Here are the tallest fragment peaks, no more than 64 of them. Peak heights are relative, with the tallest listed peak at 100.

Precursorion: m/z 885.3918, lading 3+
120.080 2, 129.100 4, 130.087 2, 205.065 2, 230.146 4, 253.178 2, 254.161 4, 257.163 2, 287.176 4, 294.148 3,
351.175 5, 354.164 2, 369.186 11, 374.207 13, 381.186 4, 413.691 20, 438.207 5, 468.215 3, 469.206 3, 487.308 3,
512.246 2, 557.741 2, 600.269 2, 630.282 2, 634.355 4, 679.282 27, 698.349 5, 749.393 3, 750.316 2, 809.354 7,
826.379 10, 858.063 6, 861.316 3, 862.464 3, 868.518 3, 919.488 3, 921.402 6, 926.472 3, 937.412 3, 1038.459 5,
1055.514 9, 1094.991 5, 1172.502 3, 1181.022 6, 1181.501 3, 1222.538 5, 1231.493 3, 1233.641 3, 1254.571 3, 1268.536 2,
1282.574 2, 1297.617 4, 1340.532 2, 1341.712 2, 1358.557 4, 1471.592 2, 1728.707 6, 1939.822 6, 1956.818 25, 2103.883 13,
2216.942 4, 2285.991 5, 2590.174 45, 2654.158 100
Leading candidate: RPDRGEDQC(+57.02)QDNQELDFISGM(+15.99)K
Match confidence: high
Modified residues: carbamidomethylation on C9 and oxidation on M21 | Monoisotopic mass: 2653.1497 Da | Explained intensity: 68% | Bonds covered: 14 of 21 | Source protein: A-kinase anchoring protein 4 (AKAP4, A0A286ZWH7) | Protein positions: 676-697 | Residues whose order the peaks leave open: R1-P2, R4-D7, Q8-C9, Q10-D11, M21-K22
Matched peaks:
120.080 2 imm F, 129.100 4 unknown, 130.087 2 y1-NH3, 205.065 2 int GM(+15.99), 230.146 4 unknown, 253.178 2 unknown, 254.161 4 b2, 257.163 2 unknown, 287.176 4 unknown, 294.148 3 y2,
351.175 5 y3, 354.164 2 unknown, 369.186 11 b3, 374.207 13 y4-CH4SO, 381.186 4 unknown, 413.691 20 b7++, 438.207 5 y4, 468.215 3 unknown, 469.206 3 b8-NH3++, 487.308 3 unknown,
512.246 2 unknown, 557.741 2 b9++, 600.269 2 unknown, 630.282 2 unknown, 634.355 4 y6-CH4SO, 679.282 27 b11++, 698.349 5 y6, 749.393 3 unknown, 750.316 2 unknown, 809.354 7 b7-NH3,
826.379 10 b7, 858.063 6 unknown, 861.316 3 unknown, 862.464 3 unknown, 868.518 3 unknown, 919.488 3 unknown, 921.402 6 b15++, 926.472 3 y8, 937.412 3 b8-NH3, 1038.459 5 unknown,
1055.514 9 y9, 1094.991 5 unknown, 1172.502 3 b20-NH3++, 1181.022 6 b20++, 1181.501 3 unknown, 1222.538 5 unknown, 1231.493 3 unknown, 1233.641 3 unknown, 1254.571 3 unknown, 1268.536 2 unknown,
1282.574 2 unknown, 1297.617 4 y11, 1340.532 2 b11-NH3, 1341.712 2 unknown, 1358.557 4 unknown, 1471.592 2 b12, 1728.707 6 b14, 1939.822 6 unknown, 1956.818 25 b16, 2103.883 13 b17,
2216.942 4 b18, 2285.991 5 y19, 2590.174 45 unknown, 2654.158 100 precursor

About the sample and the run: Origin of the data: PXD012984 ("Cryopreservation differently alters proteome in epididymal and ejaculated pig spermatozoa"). The sample was prepared from Sus scrofa domesticus. Sample details: material: spermatozoa. The protease here was trypsin. Spectra were acquired on TripleTOF 5600.